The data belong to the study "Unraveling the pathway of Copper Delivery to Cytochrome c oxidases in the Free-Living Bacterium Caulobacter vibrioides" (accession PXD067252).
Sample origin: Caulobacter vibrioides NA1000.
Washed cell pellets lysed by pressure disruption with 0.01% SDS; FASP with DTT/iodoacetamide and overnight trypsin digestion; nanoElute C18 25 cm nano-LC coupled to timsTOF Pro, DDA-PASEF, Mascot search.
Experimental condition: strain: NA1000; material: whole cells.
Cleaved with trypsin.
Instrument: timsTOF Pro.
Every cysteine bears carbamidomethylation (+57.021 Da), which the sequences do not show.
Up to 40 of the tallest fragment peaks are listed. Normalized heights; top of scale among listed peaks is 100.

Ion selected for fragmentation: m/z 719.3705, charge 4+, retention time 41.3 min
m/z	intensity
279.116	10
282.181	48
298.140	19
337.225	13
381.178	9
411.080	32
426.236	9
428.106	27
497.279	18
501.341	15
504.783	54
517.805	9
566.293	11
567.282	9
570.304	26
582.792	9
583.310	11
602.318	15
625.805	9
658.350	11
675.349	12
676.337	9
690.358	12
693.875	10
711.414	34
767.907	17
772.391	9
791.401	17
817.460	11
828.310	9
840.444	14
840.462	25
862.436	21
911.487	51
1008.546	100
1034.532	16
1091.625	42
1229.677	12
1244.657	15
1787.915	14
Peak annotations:
* 282.181 = internal APL
* 298.140 = internal PAE
* 497.279 = y(5)
* 504.783 = y(10) 2+
* 570.304 = y(11) 2+
* 583.310 = internal PAETLA
* 711.414 = y(7)
* 840.462 = y(8)
* 911.487 = y(9)
* 1008.546 = y(10)
Best match: AMFASGVVDHPLTGAPLAMPAETLAAHAK
Chance of being right: 0.60
Alternatives: none of these (prob. 0.40)